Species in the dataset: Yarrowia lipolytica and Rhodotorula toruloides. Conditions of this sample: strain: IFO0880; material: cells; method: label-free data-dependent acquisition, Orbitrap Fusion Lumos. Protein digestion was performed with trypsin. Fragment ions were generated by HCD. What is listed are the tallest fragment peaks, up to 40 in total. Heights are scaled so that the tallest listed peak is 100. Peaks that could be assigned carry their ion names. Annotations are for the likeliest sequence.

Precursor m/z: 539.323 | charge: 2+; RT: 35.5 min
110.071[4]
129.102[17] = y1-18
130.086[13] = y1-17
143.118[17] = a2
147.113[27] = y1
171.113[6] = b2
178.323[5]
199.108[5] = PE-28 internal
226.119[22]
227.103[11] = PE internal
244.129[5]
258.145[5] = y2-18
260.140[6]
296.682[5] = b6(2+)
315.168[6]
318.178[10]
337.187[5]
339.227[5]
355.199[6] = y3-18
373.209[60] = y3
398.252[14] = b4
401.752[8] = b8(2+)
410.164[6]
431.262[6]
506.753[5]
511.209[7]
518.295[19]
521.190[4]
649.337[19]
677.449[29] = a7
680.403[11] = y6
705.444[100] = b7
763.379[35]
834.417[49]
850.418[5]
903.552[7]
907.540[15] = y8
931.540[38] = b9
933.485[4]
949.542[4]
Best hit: GLARPPLPEK
Conf.: 99%
Alternatives: -
Molecular formula: C49H84N14O13 | Theoretical neutral mass: 1076.6342 Da | Explained intensity: 62% | Backbone bonds with an ion: 6 of 9 | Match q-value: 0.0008 | Observed mass: 1076.631 Da
Further peaks fit a co-eluting peptide: GSVANMSLGGGK/2 at m/z 539.27, with 244.129 b3; 315.168 b4; 318.178 y4; 431.262 y5; 518.295 y6; 649.337 y7; 763.379 y8; 834.417 y9; 933.485 y10